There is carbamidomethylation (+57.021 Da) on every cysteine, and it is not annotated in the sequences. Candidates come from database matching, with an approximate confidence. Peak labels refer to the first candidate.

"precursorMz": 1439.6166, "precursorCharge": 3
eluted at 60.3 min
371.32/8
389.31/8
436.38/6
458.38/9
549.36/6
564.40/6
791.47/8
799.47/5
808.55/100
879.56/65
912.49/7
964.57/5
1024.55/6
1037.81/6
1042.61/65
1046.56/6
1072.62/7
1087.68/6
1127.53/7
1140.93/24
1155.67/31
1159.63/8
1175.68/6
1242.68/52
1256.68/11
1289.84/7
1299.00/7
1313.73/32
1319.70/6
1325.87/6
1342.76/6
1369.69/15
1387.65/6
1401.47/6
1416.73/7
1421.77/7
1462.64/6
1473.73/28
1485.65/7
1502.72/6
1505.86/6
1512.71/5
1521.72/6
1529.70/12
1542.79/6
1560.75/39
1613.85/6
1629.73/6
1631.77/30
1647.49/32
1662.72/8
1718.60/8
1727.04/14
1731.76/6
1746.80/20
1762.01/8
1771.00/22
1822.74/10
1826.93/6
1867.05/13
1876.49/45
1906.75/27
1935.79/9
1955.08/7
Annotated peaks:
mz,ion
436.38,y3
564.40,y4
808.55,y6
879.56,y7
1042.61,y8
1155.67,y9
1242.68,y10
1313.73,y11
1473.73,y12
1560.75,y13
1631.77,y14
1746.80,y15
1906.75,y16
1462.64,y24 2+
1647.49,y28 2+
1727.04,y29 2+
1771.00,y30 2+
1822.74,b16
1935.79,b17
791.47,y6-NH3
1542.79,y13-H2O
1613.85,y14-H2O
1762.01,y30-H2O 2+
1867.05,y32-H2O 2+
549.36,b5-H2O
1512.71,b14-H2O
1140.93,b20-H2O 2+ or b20-NH3 2+
Best match: TASFCPISCPANSHYEICTTLCDASCASLYAPFQCTR
Match probability: 99%
Close rivals: none
PTMs: only the fixed ones | Theoretical neutral mass: 4315.8200 Da | Explained intensity: 69% | Cleavages seen: 19 of 36 | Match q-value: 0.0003 | Source protein: IgGFc-binding protein-like (LOC110091486, A0A6J0VEL6) | Residues: 1214-1250 | Organism: Pogona vitticeps | Precursor neutral mass: 4315.828 Da | Order not fixed by the main ion series: T1-I7, P10-S13, H14-E16, C18-L21, P32-F33, C35-R37

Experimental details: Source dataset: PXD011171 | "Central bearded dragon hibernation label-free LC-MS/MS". The sample was prepared from Pogona vitticeps. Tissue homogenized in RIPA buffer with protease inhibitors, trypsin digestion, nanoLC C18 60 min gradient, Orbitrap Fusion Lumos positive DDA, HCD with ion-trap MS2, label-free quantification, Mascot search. The peptides result from digestion with trypsin. The peptides were measured on Orbitrap Fusion Lumos. MS2 resolution: low (0.5 m/z tolerance).